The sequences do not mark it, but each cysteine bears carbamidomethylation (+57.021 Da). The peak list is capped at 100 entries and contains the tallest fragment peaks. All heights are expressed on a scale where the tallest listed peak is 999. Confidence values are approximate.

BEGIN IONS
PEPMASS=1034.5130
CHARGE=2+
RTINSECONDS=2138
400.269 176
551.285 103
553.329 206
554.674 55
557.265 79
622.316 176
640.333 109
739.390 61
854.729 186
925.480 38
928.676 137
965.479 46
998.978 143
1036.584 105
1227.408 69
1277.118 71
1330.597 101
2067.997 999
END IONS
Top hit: ADAPATLVWAEAQDGGDPRK - good
Calculated mass: 2067.0021 Da
Matched intensity: 25%
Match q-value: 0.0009
Protein's organism: Caulobacter vibrioides
Observed mass: 2067.011 Da
Fragment ions: 400.269 (y3) | 622.316 (b7-H2O) | 640.333 (b7) | 739.390 (b8) | 925.480 (b9) | 998.978 (y19 2+)

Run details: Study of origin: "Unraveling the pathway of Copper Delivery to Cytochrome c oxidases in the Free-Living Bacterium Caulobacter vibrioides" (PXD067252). Source species: Caulobacter vibrioides NA1000. Sample conditions: strain: NA1000; material: whole cells. Digest: trypsin. What were the spectra measured on? timsTOF Pro.